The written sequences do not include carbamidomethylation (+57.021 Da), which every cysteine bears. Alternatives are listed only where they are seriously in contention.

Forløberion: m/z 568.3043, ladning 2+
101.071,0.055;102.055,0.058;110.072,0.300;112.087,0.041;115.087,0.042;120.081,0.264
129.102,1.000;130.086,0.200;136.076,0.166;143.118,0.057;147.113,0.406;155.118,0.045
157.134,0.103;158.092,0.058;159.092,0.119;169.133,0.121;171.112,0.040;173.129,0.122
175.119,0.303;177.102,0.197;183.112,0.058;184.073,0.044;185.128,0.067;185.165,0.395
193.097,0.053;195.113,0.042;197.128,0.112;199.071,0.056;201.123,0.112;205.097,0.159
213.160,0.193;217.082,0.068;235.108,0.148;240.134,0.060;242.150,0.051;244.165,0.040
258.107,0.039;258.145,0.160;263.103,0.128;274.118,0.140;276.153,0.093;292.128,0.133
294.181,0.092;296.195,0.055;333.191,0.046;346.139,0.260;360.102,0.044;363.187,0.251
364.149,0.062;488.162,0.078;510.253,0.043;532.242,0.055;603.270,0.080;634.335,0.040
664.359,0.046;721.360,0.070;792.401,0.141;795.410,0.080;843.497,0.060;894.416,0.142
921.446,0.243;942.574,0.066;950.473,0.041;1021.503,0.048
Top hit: LKDDEQIFK - fairly high, 90%
PTMs: none; Monoisotopic mass: 1134.5921 Da; Protein: Prefoldin subunit 6 (NCU06941, Q7S0H5); Residues: 50-58
Peaks accounted for:
101.071,0.055 immonium Q;102.055,0.058 immonium E;110.072,0.300 unknown;112.087,0.041 unknown;115.087,0.042 unknown;120.081,0.264 immonium F
129.102,1.000 y1-H2O;130.086,0.200 y1-NH3;136.076,0.166 unknown;143.118,0.057 unknown;147.113,0.406 y1;155.118,0.045 unknown
157.134,0.103 unknown;158.092,0.058 unknown;159.092,0.119 unknown;169.133,0.121 unknown;171.112,0.040 unknown;173.129,0.122 unknown
175.119,0.303 unknown;177.102,0.197 unknown;183.112,0.058 unknown;184.073,0.044 unknown;185.128,0.067 unknown;185.165,0.395 unknown
193.097,0.053 unknown;195.113,0.042 unknown;197.128,0.112 unknown;199.071,0.056 unknown;201.123,0.112 unknown;205.097,0.159 unknown
213.160,0.193 unknown;217.082,0.068 unknown;235.108,0.148 unknown;240.134,0.060 unknown;242.150,0.051 unknown;244.165,0.040 unknown
258.107,0.039 unknown;258.145,0.160 unknown;263.103,0.128 unknown;274.118,0.140 unknown;276.153,0.093 unknown;292.128,0.133 unknown
294.181,0.092 y2;296.195,0.055 unknown;333.191,0.046 unknown;346.139,0.260 unknown;360.102,0.044 unknown;363.187,0.251 unknown
364.149,0.062 unknown;488.162,0.078 unknown;510.253,0.043 unknown;532.242,0.055 unknown;603.270,0.080 unknown;634.335,0.040 unknown
664.359,0.046 y5;721.360,0.070 unknown;792.401,0.141 unknown;795.410,0.080 unknown;843.497,0.060 unknown;894.416,0.142 y7
921.446,0.243 unknown;942.574,0.066 unknown;950.473,0.041 unknown;1021.503,0.048 unknown

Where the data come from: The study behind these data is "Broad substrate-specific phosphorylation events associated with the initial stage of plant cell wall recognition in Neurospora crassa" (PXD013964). Organism of origin: Neurospora crassa. Proteolysis: trypsin. Tandem mass spectra were obtained on Q Exactive.